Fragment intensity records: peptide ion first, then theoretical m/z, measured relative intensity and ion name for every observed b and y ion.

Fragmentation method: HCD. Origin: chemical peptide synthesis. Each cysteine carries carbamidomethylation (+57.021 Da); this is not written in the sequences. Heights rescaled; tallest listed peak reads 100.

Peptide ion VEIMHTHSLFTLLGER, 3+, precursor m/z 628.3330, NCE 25
(175.119,7.45%) (y1), (229.118,45.70%) (b2), (342.202,10.77%) (b3), (361.183,37.82%) (y3), (418.237,2.25%) (y7^2), (424.708,8.59%) (b7^2), (468.224,21.84%) (b8^2), (474.267,38.75%) (y4), (524.766,32.86%) (b9^2), (587.351,29.30%) (y5),
(598.300,34.77%) (b10^2), (610.302,12.02%) (b5), (637.349,8.09%) (y11^2), (648.824,22.12%) (b11^2), (688.399,55.08%) (y6), (705.366,14.20%) (b12^2), (705.878,30.76%) (y12^2), (761.908,10.50%) (b13^2), (771.398,34.25%) (y13^2), (827.940,100.00%) (y14^2),
(835.467,48.66%) (y7), (848.408,2.50%) (b7), (892.462,26.71%) (y15^2), (935.440,3.07%) (b8), (948.551,7.68%) (y8), (1035.583,8.57%) (y9), (1048.524,2.79%) (b9)

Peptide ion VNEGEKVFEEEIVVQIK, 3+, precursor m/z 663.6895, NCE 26
(147.113,10.57%) (y1), (214.119,44.46%) (b2), (244.166,1.43%) (y4^2), (260.197,13.53%) (y2), (293.700,3.27%) (y5^2), (343.161,14.10%) (b3), (350.242,7.35%) (y6^2), (388.255,22.09%) (y3), (414.763,1.11%) (y7^2), (452.232,4.97%) (b8^2),
(479.284,1.78%) (y8^2), (487.324,56.05%) (y4), (516.753,4.37%) (b9^2), (529.225,4.87%) (b5), (581.275,13.34%) (b10^2), (586.392,100.00%) (y5), (617.340,4.53%) (y10^2), (645.796,28.66%) (b11^2), (657.320,6.86%) (b6), (699.476,58.64%) (y6),
(702.338,9.17%) (b12^2), (730.922,9.48%) (y12^2), (751.872,4.11%) (b13^2), (756.389,11.80%) (b7), (795.443,5.82%) (y13^2), (801.406,1.60%) (b14^2), (823.954,49.76%) (y14^2), (828.519,31.08%) (y7), (865.436,1.40%) (b15^2), (888.475,84.08%) (y15^2),
(903.457,15.72%) (b8), (945.496,61.28%) (y16^2), (957.562,21.31%) (y8), (1032.500,10.43%) (b9), (1086.604,10.64%) (y9), (1161.542,9.26%) (b10), (1233.672,12.28%) (y10), (1290.585,23.08%) (b11), (1332.741,4.73%) (y11), (1403.669,3.57%) (b12)

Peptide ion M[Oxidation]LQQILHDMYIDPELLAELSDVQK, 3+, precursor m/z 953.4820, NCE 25
(147.113,7.24%) (y1), (275.171,9.66%) (y2), (374.240,6.10%) (y3), (489.267,34.01%) (y4), (563.773,15.83%) (b9^2), (576.299,35.11%) (y5), (645.305,31.69%) (b10^2), (671.367,77.59%) (y12^2), (689.383,27.54%) (y6), (701.846,16.67%) (b11^2),
(728.880,8.02%) (y13^2), (759.360,45.17%) (b12^2), (807.886,6.03%) (b13^2), (818.425,58.79%) (y7), (872.408,47.27%) (b14^2), (889.463,100.00%) (y8), (928.950,47.90%) (b15^2), (985.492,29.57%) (b16^2), (1002.547,51.03%) (y9), (1021.010,10.56%) (b17^2),
(1085.532,10.64%) (b18^2), (1115.631,18.25%) (y10), (1126.538,9.02%) (b9), (1289.602,25.83%) (b10), (1341.726,50.15%) (y12), (1402.686,44.60%) (b11), (1456.753,32.25%) (y13), (1517.713,71.09%) (b12)

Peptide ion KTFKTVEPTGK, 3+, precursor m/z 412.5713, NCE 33
(147.113,14.32%) (y1), (201.621,11.68%) (y4^2), (204.134,42.64%) (y2), (230.150,3.98%) (b2), (305.182,33.54%) (y3), (377.218,14.57%) (b3), (402.235,100.00%) (y4), (430.248,12.07%) (y8^2), (503.782,3.93%) (y9^2), (505.313,6.67%) (b4),
(531.277,16.58%) (y5), (545.301,6.56%) (b10^2), (554.306,11.12%) (y10^2), (606.361,2.16%) (b5), (630.346,19.14%) (y6), (731.393,38.90%) (y7), (834.472,3.14%) (b7), (859.488,17.56%) (y8)

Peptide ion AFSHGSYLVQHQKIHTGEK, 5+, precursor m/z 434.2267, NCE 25
(147.113,11.22%) (y1), (219.113,13.23%) (b2), (222.106,1.43%) (b4^2), (286.145,6.61%) (y5^2), (333.177,5.13%) (y3), (342.687,1.94%) (y6^2), (359.865,6.37%) (y9^3), (402.551,1.54%) (y10^3), (406.735,1.83%) (y7^2), (434.225,100.00%) (y4),
(435.574,15.58%) (y11^3), (470.764,6.15%) (y8^2), (473.269,13.24%) (y12^3), (527.623,15.92%) (y13^3), (539.294,48.12%) (y9^2), (556.634,6.83%) (y14^3), (571.283,11.57%) (y5), (575.641,34.72%) (y15^3), (603.323,19.98%) (y10^2), (621.327,24.78%) (y16^3),
(650.338,4.82%) (y17^3), (652.857,34.30%) (y11^2), (684.367,5.26%) (y6), (709.399,13.95%) (y12^2), (750.321,4.20%) (b7), (790.931,5.98%) (y13^2), (798.918,1.56%) (b14^2), (862.958,1.80%) (y15^2), (863.405,2.31%) (b8), (940.521,4.70%) (y8)

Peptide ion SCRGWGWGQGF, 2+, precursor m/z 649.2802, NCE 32
(166.086,66.46%) (y1), (223.108,63.09%) (y2), (248.070,6.47%) (b2), (351.166,8.01%) (y3), (404.171,21.06%) (b3), (408.188,5.82%) (y4), (445.690,17.15%) (b7^2), (461.193,16.21%) (b4), (474.201,22.29%) (b8^2), (538.230,10.01%) (b9^2),
(566.741,17.69%) (b10^2), (594.267,1.82%) (y5), (647.272,48.68%) (b5), (704.293,64.79%) (b6), (890.373,100.00%) (b7), (947.394,65.23%) (b8), (1050.490,7.00%) (y9), (1075.453,46.51%) (b9), (1132.474,13.64%) (b10)